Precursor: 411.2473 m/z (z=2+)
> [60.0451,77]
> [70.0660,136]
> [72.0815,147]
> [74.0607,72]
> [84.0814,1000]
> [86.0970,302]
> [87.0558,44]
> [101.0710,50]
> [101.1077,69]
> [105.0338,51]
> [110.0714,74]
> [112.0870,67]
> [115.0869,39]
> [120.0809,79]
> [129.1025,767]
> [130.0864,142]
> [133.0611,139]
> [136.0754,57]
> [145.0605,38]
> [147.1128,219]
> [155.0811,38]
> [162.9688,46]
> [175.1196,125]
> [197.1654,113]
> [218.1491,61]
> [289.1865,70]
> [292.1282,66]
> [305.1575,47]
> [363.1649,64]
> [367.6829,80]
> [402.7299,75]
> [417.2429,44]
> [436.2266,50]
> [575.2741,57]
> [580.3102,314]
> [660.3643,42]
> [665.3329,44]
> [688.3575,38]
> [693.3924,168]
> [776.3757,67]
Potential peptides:
- KIYQAAK, 0.99
PTMs: none
Molecular formula: C38H64N10O10
Calculated monoisotopic mass: 820.4807 Da
Error: -0.8 ppm
Cleavages seen: 6 of 6
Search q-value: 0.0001
Stretches of unproven order: none
Ions assigned: immonium K-NH3 = 84.0814 | immonium L/I = 86.0970 | immonium Q = 101.0710 | a1+ = 101.1077 | y1-H2O+ = 129.1025 | y1-NH3+ = 130.0864 | immonium Y = 136.0754 | y1+ = 147.1128 | y2+ = 218.1491 | y3+ = 289.1865 | int(YQA) = 363.1649 | precursor-NH3++ = 402.7299 | y4+ = 417.2429 | y5+ = 580.3102 | y6+ = 693.3924

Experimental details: organism=Arabidopsis thaliana. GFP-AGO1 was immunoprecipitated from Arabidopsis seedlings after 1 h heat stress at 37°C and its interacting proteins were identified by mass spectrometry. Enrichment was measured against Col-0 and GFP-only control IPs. Experimental condition: material: seedlings, GFP immunoprecipitate. The sample was digested using trypsin. MS/MS acquired on Q Exactive Plus.